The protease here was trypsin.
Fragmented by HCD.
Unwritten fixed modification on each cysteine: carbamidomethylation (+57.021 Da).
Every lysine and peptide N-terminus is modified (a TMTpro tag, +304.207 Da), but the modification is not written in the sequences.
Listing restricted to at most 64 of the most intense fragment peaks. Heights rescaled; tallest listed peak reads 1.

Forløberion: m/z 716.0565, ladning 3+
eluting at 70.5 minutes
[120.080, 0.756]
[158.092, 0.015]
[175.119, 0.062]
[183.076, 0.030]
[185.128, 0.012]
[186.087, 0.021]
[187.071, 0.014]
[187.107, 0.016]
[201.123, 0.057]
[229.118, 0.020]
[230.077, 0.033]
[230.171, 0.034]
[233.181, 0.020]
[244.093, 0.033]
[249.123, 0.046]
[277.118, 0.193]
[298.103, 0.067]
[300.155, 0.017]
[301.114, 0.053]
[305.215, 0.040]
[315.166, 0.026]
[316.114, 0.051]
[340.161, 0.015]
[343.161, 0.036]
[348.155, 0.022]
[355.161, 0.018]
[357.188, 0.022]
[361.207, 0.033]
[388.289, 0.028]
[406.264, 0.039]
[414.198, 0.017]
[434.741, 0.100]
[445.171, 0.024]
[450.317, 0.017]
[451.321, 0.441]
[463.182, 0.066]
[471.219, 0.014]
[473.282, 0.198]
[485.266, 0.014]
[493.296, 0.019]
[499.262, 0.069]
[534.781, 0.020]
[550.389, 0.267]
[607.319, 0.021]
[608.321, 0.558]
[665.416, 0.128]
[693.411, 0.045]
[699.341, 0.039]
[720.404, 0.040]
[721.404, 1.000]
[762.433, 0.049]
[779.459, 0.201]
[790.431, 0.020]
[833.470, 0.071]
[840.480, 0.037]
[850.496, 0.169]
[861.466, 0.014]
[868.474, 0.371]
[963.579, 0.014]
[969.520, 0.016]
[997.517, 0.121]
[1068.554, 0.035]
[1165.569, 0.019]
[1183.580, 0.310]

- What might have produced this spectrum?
  TSDIFEADIANDVK
Assignment confidence: confident, 99%

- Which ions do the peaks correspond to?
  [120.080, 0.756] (imm F)
[158.092, 0.015] (int. AN-CO)
[175.119, 0.062] (unassigned)
[183.076, 0.030] (unassigned)
[185.128, 0.012] (int. IA)
[186.087, 0.021] (int. AN)
[187.071, 0.014] (int. AD)
[187.107, 0.016] (unassigned)
[201.123, 0.057] (int. DI-CO)
[229.118, 0.020] (int. DI)
[230.077, 0.033] (int. ND)
[230.171, 0.034] (unassigned)
[233.181, 0.020] (unassigned)
[244.093, 0.033] (unassigned)
[249.123, 0.046] (int. FE-CO)
[277.118, 0.193] (int. FE)
[298.103, 0.067] (int. EAD-H2O)
[300.155, 0.017] (int. ADI)
[301.114, 0.053] (int. AND)
[305.215, 0.040] (intact tag)
[315.166, 0.026] (unassigned)
[316.114, 0.051] (int. EAD)
[340.161, 0.015] (unassigned)
[343.161, 0.036] (unassigned)
[348.155, 0.022] (int. FEA)
[355.161, 0.018] (unassigned)
[357.188, 0.022] (unassigned)
[361.207, 0.033] (unassigned)
[388.289, 0.028] (unassigned)
[406.264, 0.039] (b1)
[414.198, 0.017] (int. DIAN)
[434.741, 0.100] (unassigned)
[445.171, 0.024] (unassigned)
[450.317, 0.017] (unassigned)
[451.321, 0.441] (y1)
[463.182, 0.066] (int. FEAD)
[471.219, 0.014] (unassigned)
[473.282, 0.198] (unassigned)
[485.266, 0.014] (unassigned)
[493.296, 0.019] (b2)
[499.262, 0.069] (unassigned)
[534.781, 0.020] (unassigned)
[550.389, 0.267] (y2)
[607.319, 0.021] (unassigned)
[608.321, 0.558] (b3)
[665.416, 0.128] (y3)
[693.411, 0.045] (a4)
[699.341, 0.039] (unassigned)
[720.404, 0.040] (unassigned)
[721.404, 1.000] (b4)
[762.433, 0.049] (y4-NH3)
[779.459, 0.201] (y4)
[790.431, 0.020] (unassigned)
[833.470, 0.071] (y5-NH3)
[840.480, 0.037] (a5)
[850.496, 0.169] (y5)
[861.466, 0.014] (unassigned)
[868.474, 0.371] (b5)
[963.579, 0.014] (y6)
[969.520, 0.016] (a6)
[997.517, 0.121] (b6)
[1068.554, 0.035] (b7)
[1165.569, 0.019] (b8-H2O)
[1183.580, 0.310] (b8)